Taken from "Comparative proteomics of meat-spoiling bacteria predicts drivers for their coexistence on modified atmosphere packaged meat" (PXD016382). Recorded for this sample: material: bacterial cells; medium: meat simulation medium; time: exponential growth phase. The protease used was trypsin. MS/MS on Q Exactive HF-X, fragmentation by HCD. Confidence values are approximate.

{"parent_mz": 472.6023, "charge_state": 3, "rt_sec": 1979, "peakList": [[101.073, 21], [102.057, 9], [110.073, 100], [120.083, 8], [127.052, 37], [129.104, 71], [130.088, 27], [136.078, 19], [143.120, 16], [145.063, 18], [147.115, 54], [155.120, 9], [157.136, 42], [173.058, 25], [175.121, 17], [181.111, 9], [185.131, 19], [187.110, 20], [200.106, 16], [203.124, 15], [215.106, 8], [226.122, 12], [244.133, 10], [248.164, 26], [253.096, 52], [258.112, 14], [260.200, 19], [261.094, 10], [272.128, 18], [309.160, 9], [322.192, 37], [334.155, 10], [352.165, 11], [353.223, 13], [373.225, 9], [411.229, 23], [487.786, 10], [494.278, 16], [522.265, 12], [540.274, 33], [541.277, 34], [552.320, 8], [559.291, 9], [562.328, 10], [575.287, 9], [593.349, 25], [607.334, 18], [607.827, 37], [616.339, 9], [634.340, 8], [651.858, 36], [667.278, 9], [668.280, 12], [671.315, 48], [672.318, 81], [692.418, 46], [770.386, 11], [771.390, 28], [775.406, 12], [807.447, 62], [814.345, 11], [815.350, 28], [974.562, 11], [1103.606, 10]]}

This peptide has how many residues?
Number of residues: 13.

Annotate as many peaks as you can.
147.115 is y1 +K | 260.200 is y2 +L | 974.562 is y9 | 487.786 is y9 2+ | 1103.606 is y10 +E | 616.339 is y11 2+ +Q | 651.858 is y12 2+ +A | 185.131 is b2 +LA | 522.265 is b10 2+ | 129.104 is y1-H2O | 130.088 is y1-NH3 | 607.334 is y11-H2O 2+ | 607.827 is y11-NH3 2+ | 157.136 is a2 | 258.112 is internal EGA | 101.073 is immonium Q | 102.057 is immonium E

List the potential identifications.
LAQEGADKETILK
Chance of being right: 99%
Apparently also in the isolation window: GDVMEYTK (2+), giving 173.058 is b2 | 248.164 is y2 | 272.128 is b3 | 411.229 is y3 | 540.274 is y4 | 671.315 is y5 | 770.386 is y6